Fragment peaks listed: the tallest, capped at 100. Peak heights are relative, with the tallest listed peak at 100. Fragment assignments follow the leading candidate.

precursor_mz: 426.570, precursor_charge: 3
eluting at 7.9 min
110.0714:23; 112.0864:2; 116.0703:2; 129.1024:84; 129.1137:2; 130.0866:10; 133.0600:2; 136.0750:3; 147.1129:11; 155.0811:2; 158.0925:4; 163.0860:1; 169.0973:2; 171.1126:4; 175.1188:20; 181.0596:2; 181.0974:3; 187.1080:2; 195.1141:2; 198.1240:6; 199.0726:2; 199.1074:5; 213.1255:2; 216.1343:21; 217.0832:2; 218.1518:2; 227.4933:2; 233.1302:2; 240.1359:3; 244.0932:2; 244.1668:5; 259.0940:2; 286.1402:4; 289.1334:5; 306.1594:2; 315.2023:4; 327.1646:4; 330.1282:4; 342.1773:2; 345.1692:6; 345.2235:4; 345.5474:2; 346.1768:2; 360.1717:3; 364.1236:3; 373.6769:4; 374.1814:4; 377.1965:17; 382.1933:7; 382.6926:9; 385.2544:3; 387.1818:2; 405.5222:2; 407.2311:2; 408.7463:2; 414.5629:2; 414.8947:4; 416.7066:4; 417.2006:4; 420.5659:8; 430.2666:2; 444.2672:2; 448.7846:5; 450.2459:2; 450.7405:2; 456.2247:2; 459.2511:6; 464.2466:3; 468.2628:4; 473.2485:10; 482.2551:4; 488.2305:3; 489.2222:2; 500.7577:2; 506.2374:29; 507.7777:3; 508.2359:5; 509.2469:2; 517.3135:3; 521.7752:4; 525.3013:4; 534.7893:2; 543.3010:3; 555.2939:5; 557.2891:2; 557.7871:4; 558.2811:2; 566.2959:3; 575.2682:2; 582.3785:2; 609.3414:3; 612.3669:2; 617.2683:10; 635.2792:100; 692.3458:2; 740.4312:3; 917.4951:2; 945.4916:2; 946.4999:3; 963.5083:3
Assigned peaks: 129.1024: y1-18 | 110.0714: imm(H) | 147.1129: y1 | 473.2485: b8-18^2 | 130.0866: y1-17 | 420.5659: p-18^3 | 382.1933: b6^2 | 448.7846: y8^2 | 373.6769: b6-17^2 | 416.7066: b7-18^2 | 315.2023: y3 | 557.7871: b10-17^2 | 521.7752: b9-18^2 | 482.2551: b8^2 | 417.2006: b7-17^2 | 517.3135: y9^2 | 566.2959: b10^2 | 963.5083: b8 | 364.1236: b3-18 | 129.1137: imm(R) | 218.1518: y2 | 557.2891: b10-18^2 | 945.4916: b8-18 | 112.0864: imm(R-17) | 612.3669: y6 | 217.0832: a2
Match: EDHKRPSLPAK - secure, 99%
Modified residues: none
Calculated monoisotopic mass: 1276.6888 Da
Matched intensity: 35%
Backbone bonds with an ion: 7 of 10
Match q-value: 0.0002
Taxon: Bos taurus
Neutral mass: 1276.688 Da

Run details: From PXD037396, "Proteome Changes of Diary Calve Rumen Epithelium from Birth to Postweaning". Derived from Bos taurus. Sample conditions: strain: Holstein; material: rumen epithelium. For digestion, trypsin was used. Instrument: Q Exactive HF; fragmentation: HCD.